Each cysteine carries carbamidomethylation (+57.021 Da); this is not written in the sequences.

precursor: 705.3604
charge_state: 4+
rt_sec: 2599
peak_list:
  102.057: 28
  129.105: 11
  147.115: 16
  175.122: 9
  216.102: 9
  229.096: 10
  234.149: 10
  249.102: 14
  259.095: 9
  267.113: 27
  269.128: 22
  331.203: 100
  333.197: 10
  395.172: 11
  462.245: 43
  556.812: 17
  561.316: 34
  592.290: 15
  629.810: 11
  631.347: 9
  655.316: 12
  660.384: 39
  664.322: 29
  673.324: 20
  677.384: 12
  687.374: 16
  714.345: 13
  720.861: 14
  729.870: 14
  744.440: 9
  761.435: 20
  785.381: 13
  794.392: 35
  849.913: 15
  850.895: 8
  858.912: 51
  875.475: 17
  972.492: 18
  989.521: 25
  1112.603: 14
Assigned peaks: {"102.057": "a1+", "129.105": "y1-H2O+", "147.115": "y1+", "216.102": "internal-QS", "229.096": "internal-NN", "234.149": "y2+", "249.102": "b2-H2O+", "259.095": "internal-EE", "267.113": "b2+", "331.203": "y3+", "395.172": "b3+", "462.245": "y4+", "561.316": "y5+", "629.810": "b12++", "660.384": "y6+", "664.322": "b13-H2O++", "673.324": "b13++", "720.861": "b14-H2O++", "729.870": "b14++", "761.435": "y7+", "785.381": "b15-H2O++", "794.392": "b15++", "849.913": "b16-H2O++", "858.912": "b16++", "875.475": "y8+", "972.492": "y9-NH3+", "989.521": "y9+"}
What it could be: {"EHQSVVQHANGASLEEINNTVVMPSK": "99%"}
Chemical formula: C118H192N36O42S
Precursor error: +14.5 ppm
Bond coverage: 16 of 25
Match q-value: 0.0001
Protein's organism: Brochothrix thermosphacta
Neutral mass: 2817.412 Da
Order taken from the database: E1-H2, S4-A12

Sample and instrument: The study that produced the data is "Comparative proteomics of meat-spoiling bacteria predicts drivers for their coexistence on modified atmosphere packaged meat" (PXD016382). The proteins were cleaved with trypsin. The measurements used Q Exactive HF-X as the mass spectrometer and HCD for fragmentation.